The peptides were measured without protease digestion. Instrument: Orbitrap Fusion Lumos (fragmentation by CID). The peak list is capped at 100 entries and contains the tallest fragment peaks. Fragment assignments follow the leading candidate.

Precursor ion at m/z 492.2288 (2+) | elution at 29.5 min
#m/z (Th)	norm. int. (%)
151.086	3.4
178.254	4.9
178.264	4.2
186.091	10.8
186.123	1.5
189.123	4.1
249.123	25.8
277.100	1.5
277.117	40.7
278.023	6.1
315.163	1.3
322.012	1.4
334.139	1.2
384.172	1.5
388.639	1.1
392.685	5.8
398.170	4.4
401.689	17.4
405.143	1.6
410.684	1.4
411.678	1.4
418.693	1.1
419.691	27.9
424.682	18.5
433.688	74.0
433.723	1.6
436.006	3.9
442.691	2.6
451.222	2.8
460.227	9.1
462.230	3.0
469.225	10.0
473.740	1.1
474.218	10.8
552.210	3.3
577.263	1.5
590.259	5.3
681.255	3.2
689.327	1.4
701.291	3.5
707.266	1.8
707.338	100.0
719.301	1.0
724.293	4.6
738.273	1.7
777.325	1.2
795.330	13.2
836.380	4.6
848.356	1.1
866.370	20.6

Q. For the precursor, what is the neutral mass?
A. By the relation M = (m/z − 1.00728) × 2, M is 982.443 Da.

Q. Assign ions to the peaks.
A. y2 +AV at 189.123, y7 at 707.338, y8 +E at 836.380, y8(2+) at 418.693, b2 +FE at 277.117, b3 +G at 334.139, b4 +K at 462.230, b5 +D at 577.263, b6 +M[Oxidation] at 724.293, b7 +A at 795.330, b7(2+) at 398.170, b8 +A at 866.370, b8(2+) at 433.688, y7-H2O at 689.327, b6-NH3 at 707.266, b7-H2O at 777.325, b8-H2O at 848.356, b8-H2O(2+) at 424.682, a2 at 249.123, p-CH4SO(2+) at 460.227, int. GK at 186.123, int. EGK at 315.163, int. DM[Oxidation]AA at 405.143

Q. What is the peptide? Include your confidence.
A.
1) FEGKDM[Oxidation]AAV, high

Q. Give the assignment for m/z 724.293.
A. m/z 724.293 = b6; the first 6 residues (FEGKDM), charge 1+.

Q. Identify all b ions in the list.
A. b2, b3, b4, b5, b6, b7 and b8.

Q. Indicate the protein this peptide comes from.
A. Transgelin (TAGLN, Q01995), residues 118 to 126.

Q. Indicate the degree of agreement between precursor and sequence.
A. m/z calculated: 492.2288. Resulting error: +0.1 ppm.